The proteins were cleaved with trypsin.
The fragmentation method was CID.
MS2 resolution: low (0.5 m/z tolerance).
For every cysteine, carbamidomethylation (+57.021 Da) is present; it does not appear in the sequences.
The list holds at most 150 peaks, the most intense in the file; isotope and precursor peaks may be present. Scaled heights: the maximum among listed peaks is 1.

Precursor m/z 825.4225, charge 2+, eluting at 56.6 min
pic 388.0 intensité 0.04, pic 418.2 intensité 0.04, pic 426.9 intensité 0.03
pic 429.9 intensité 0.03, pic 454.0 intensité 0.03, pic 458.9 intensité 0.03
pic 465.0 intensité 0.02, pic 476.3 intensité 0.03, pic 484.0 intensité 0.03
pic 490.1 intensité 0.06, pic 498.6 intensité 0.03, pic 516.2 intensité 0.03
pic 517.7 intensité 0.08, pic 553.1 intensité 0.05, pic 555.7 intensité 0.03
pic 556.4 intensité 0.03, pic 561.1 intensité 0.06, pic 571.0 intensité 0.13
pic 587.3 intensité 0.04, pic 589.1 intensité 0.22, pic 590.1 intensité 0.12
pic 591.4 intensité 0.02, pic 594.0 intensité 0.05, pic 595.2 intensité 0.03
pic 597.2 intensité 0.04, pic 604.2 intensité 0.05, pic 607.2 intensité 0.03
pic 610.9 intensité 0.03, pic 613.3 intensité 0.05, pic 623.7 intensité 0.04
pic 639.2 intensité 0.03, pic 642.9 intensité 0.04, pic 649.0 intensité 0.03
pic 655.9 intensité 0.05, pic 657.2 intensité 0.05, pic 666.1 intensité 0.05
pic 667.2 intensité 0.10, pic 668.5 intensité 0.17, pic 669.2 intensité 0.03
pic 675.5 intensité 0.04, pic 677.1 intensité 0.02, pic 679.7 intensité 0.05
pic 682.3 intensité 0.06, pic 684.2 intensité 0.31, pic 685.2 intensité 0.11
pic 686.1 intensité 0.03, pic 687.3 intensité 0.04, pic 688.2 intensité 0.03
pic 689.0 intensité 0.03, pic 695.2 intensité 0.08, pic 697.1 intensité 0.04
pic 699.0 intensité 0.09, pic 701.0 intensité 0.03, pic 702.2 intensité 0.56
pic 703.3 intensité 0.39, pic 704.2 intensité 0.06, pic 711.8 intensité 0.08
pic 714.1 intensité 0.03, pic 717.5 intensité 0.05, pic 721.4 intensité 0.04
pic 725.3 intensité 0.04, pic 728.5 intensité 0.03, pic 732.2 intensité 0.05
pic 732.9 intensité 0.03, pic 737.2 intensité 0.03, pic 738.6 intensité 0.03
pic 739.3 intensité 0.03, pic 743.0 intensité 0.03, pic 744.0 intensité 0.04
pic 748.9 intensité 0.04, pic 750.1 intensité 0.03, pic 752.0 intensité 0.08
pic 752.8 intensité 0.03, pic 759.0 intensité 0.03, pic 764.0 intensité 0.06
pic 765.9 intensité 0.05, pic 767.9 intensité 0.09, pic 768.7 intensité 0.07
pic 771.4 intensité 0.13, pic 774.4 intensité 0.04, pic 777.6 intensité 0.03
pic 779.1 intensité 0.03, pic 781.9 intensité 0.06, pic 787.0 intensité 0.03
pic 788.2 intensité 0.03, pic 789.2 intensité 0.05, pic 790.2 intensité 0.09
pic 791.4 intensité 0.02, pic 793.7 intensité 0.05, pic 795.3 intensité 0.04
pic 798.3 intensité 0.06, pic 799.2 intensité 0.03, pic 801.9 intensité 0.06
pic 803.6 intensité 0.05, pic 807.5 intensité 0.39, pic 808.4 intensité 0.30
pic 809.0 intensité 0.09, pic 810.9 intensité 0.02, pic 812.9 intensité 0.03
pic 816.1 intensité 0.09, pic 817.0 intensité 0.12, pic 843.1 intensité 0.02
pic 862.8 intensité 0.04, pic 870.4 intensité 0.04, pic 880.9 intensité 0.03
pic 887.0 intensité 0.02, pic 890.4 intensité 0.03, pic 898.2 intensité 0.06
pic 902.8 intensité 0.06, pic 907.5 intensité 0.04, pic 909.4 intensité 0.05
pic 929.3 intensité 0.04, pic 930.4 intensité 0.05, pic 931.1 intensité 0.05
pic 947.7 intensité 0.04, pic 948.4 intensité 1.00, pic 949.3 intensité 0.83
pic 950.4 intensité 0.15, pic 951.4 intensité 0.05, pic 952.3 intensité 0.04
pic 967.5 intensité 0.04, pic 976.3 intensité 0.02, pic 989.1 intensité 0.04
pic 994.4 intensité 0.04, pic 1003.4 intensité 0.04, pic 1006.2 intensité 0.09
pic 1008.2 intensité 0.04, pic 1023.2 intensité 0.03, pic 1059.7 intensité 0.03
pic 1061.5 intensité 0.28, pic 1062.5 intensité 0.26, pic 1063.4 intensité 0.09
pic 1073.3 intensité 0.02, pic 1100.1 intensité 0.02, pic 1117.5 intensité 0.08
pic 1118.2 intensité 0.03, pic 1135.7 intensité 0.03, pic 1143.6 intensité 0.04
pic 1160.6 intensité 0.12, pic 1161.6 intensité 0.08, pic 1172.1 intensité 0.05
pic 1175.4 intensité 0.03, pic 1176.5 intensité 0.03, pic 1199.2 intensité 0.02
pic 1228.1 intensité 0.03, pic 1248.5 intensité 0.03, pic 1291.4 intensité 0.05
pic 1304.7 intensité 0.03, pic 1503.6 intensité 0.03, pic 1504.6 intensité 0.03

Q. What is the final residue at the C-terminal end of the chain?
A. That is lysine (K).

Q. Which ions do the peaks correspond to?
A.
mz,ion
948.4,y9
1061.5,y10 +L
1160.6,y11 +V
767.9,y15++
490.1,b5
589.1,b6 +V
702.2,b7 +L
1175.4,b11
1503.6,b15
930.4,y9-H2O
571.0,b6-H2O
684.2,b7-H2O
994.4,b10-H2O
561.1,a6
816.1,p-H2O++
685.2,b7-H2O isotope
1161.6,y11 isotope
1176.5,b11 isotope
1504.6,b15 isotope

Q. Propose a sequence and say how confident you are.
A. DASSEVLPVNYSGLAK
ID confidence: 99%